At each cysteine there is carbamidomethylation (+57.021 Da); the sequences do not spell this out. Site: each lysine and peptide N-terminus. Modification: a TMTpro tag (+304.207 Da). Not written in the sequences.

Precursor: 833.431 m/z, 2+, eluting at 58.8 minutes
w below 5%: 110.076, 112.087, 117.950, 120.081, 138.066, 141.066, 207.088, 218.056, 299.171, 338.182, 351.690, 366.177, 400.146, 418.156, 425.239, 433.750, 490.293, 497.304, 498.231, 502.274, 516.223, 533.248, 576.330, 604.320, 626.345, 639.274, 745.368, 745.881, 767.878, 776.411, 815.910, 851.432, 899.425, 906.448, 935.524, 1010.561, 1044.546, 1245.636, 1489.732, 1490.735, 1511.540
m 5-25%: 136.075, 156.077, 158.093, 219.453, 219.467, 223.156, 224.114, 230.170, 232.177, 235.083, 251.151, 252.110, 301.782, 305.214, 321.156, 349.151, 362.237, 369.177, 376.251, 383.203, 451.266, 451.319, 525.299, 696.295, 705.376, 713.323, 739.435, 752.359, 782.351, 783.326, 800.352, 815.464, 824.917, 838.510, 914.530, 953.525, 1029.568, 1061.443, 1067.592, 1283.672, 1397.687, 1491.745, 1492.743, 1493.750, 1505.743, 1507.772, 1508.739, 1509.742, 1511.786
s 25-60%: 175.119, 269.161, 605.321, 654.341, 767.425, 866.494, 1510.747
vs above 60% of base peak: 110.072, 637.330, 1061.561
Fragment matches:
269.161: y(2) +HL
383.203: y(3) +N
498.231: y(4) +D
713.323: y(7) +GGT
800.352: y(8) +S
899.425: y(9) +V
362.237: b(1) +G
525.299: b(2) +Y
654.341: b(3) +E
767.425: b(4) +L
866.494: b(5) +V
953.525: b(6) +S
1397.687: b(11)
767.878: b(12)++ +H
251.151: y(2)-H2O
366.177: y(3)-NH3
639.274: y(6)-NH3
696.295: y(7)-NH3
782.351: y(8)-H2O
783.326: y(8)-NH3
935.524: b(6)-H2O
497.304: a(2)
626.345: a(3)
739.435: a(4)
824.917: precursor-NH3++
110.072: imm(H)
136.075: imm(Y)
305.214: intact tag
Call: GYELVSGGTDNHL
Est. probability: 0.90
Molecular formula: C66[13C]7H113N17[15N]2O25 | Share of listed intensity explained: 37% | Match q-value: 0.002 | Observed mass: 1664.847 Da

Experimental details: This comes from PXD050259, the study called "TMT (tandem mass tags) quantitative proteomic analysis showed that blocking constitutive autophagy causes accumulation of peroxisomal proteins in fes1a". The sample analysed here came from Arabidopsis thaliana. The sample: material: seedlings; medium: MS solid medium. Cleavage enzyme: trypsin. For these measurements the instrument was Q Exactive HF and fragmentation was done by HCD.